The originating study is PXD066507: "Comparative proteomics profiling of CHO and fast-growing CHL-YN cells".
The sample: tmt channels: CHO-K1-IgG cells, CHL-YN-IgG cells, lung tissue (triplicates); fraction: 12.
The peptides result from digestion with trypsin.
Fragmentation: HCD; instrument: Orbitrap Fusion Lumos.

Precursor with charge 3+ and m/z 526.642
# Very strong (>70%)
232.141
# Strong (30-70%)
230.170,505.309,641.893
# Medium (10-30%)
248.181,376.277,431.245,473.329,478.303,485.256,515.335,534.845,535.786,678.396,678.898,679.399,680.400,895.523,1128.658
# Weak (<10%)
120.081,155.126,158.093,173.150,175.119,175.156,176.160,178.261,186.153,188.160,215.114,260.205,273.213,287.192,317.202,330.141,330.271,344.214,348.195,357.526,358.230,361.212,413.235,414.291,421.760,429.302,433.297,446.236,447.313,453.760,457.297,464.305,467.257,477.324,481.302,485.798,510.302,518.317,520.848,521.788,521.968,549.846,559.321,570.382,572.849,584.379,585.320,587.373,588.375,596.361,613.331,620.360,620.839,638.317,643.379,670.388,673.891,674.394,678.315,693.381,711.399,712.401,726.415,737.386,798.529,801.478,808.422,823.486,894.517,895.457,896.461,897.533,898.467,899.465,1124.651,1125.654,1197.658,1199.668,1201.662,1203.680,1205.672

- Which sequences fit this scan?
  - [+229.1629]-GM[+15.9949]DK[+229.1629]LIVDGR	0.99

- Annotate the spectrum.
  y1-NH3 158.093, y1 175.119, y2-NH3 215.114, cleaved tag 230.170, y2 232.141, b1 287.192, y3-NH3 330.141, y9+++ 431.245, y4 446.236, b4++ 453.760, b3-CH4SO 485.256, prec-CH4SO+++ 505.309, b5++ 510.302, y7++ 515.335, y5 559.321, y8++ 572.849, b8++ 673.891, b8++ iso1 674.394